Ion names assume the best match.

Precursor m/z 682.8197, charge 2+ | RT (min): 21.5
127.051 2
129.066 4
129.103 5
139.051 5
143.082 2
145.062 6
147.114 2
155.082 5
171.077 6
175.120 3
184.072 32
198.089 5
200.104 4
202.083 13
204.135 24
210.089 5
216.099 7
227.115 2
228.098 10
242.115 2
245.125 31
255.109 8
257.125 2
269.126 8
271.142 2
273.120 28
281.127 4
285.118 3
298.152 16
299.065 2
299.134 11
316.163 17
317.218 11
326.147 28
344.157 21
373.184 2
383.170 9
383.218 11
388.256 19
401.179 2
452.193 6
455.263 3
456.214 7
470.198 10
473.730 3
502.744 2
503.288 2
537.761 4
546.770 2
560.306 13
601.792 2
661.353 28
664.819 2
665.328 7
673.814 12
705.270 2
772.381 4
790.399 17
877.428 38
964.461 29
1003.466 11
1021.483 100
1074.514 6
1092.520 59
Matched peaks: 127.051: b2-H2O, 129.066: internal GA, 129.103: y1-H2O, 143.082: internal AA, 145.062: b2, 147.114: y1, 184.072: b3-H2O, 198.089: internal SGA-H2O, 200.104: internal GAA, 202.083: b3, 204.135: y2, 216.099: internal SGA, 245.125: a4, 255.109: b4-H2O, 257.125: internal GAAG, 273.120: b4, 316.163: a5, 317.218: y3, 326.147: b5-H2O, 344.157: b5, 373.184: a6, 383.170: b6-H2O, 388.256: y4, 401.179: b6, 470.198: b7-H2O, 473.730: y10-H2O^2, 503.288: y5, 537.761: y12-H2O^2, 560.306: y6, 601.792: y14-H2O^2, 661.353: y7, 673.814: parent-H2O^2, 772.381: y8-H2O, 790.399: y8, 877.428: y9, 964.461: y10, 1003.466: y11-H2O, 1021.483: y11, 1074.514: y12-H2O, 1092.520: y12
Putative peptide: GSGAAGSSQ[+0.9840]TGDALGK (very high)
Formula: C53H89N17O25
From protein: Transcription factor 4 (TCF4, P15884)
Observed mass: 1363.625 Da

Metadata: Sample from Homo sapiens. Protein digestion was performed with trypsin. Fragmented by HCD.